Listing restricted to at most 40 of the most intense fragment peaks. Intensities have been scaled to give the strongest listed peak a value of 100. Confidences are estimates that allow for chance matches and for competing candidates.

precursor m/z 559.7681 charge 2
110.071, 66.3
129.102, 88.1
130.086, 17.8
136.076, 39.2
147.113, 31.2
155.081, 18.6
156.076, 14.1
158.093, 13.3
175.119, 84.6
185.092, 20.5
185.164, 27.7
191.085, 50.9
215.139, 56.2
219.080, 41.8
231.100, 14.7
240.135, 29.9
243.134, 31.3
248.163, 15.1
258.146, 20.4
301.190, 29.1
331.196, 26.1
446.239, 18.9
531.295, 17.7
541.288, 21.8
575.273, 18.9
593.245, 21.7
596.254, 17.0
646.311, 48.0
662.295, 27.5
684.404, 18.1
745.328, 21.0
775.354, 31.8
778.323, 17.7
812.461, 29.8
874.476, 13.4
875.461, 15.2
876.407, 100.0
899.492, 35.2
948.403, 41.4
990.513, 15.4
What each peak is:
y_1: 175.12
y_4: 446.24
y_5: 575.27
y_6: 646.31
y_7: 775.35
y_8: 876.41
b_2: 243.13
y_1-NH3: 158.09
a_2: 215.14
Sequence: LETEAEEAAR
How sure: very high
Other possibilities: none close
Modifications: none
Molecular formula: C45H75N13O20
Calculated monoisotopic mass: 1117.5251 Da
Cleavages seen: 6 of 9
Source protein: Transient receptor potential cation channel subfamily M member 4 (TRPM4, A0AAA9TX06)
Location: 597-606
Organism: Bos taurus
Neutral mass: 1117.522 Da
Residues whose order the peaks leave open: L1-E2, E7-A9

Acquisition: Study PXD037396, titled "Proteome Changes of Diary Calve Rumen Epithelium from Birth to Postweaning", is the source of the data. The sample was obtained from Bos taurus. The study follows how the rumen epithelium of dairy calves changes in protein make-up from birth to after weaning. Male Holstein calves were sampled at day 0, 30, 60 and 90 of age, five per age. Their rumen epithelium was profiled by label-free shotgun proteomics. Conditions of this sample: strain: Holstein; material: rumen epithelium. Protein digestion was performed with trypsin. Data were collected with HCD fragmentation on Q Exactive HF.